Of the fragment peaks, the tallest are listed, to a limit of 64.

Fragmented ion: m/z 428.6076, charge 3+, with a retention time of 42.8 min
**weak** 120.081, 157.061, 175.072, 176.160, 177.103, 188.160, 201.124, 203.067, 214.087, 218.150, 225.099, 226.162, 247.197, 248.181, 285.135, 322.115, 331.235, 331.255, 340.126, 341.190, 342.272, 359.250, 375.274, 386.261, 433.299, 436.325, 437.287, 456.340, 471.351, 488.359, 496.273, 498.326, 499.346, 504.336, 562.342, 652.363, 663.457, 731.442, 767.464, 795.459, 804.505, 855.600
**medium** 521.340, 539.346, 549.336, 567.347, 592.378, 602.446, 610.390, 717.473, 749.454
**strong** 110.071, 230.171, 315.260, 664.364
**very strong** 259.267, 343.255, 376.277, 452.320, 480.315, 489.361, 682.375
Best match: (+229.16)-IHSDILK(+229.16) (near certain)
Modified residues: a TMT 6/10/11-plex tag on the N-terminus and a TMT 6/10/11-plex tag on K7
Formula: C53[13C]8H104N12[15N]2O15
Monoisotopic mass: 1282.8015 Da
Matched intensity: 77%
Bonds covered: 6 of 6
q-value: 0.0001
From protein: Glycogen phosphorylase (glgP, P39123)
Protein's organism: Bacillus subtilis
Precursor neutral mass: 1282.801 Da
Order not shown by the fragments: none
Matched peaks: b4 = 682.38; b2 = 480.32; y1 = 376.28; y2 = 489.36; a2 = 452.32; b1 = 343.26; whole tag = 230.17; b4-H2O = 664.36; Imm-H = 110.07; a1 = 315.26; b3 = 567.35; y3 = 602.45; b3-H2O = 549.34; y4 = 717.47; a5 = 767.46; int HSD = 340.13; y5 = 804.51; int SD = 203.07; y1-NH3 = 359.25; b5 = 795.46; int HSD-H2O = 322.12; int HS = 225.10; int SD-CO = 175.07; y2-H2O = 471.35

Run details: The sample derives from Bacillus subtilis PY79. The sample: strain: PY79; material: mature spores; extract: high pH reversed-phase peptide fraction; fraction: 5. Cleavage enzyme: trypsin. Analysis was carried out on Orbitrap Fusion.